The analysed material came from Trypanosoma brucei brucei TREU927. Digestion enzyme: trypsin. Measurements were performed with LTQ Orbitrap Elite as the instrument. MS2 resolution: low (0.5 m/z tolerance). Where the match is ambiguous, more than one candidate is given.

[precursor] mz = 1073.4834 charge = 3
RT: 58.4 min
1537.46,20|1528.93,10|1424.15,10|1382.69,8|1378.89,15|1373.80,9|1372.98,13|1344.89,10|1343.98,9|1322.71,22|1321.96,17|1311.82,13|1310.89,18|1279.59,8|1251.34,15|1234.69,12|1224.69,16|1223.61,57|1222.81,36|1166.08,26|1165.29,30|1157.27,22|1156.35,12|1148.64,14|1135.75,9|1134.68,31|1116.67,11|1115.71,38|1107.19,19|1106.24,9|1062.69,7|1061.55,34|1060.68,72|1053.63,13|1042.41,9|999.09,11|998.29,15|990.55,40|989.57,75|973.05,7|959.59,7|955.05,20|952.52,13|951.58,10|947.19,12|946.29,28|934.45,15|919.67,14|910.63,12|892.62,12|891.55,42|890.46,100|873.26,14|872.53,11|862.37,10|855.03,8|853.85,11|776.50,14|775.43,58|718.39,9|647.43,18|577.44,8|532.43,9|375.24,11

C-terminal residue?
It is lysine (K).

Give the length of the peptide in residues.
Its length is 29 residues.

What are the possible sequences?
SFIDNPYNPWKDNMDASYAVDGADGTVQK, probability 99%

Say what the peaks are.
532.43	y(5)
577.44	b(5)
647.43	y(6)
718.39	y(7)
775.43	y(8)
776.50	y(8) isotope
862.37	b(14)(2+) or y(17)-18(2+)
872.53	y(9)-18
890.46	y(9)
891.55	y(9) isotope
910.63	b(15)-18(2+)
919.67	b(15)(2+) or y(25)(3+)
934.45	b(8)-17
951.58	b(8)
955.05	b(16)(2+)
989.57	y(10)
990.55	y(10) isotope
1060.68	y(11)
1061.55	y(11) isotope
1115.71	b(19)(2+)
1134.68	y(21)(2+)
1165.29	b(20)(2+)
1222.81	b(21)(2+)
1223.61	y(12)
1224.69	y(12) isotope
1234.69	b(10)
1251.34	b(22)(2+)
1321.96	y(24)(2+)
1372.98	b(25)(2+)
1378.89	y(25)(2+)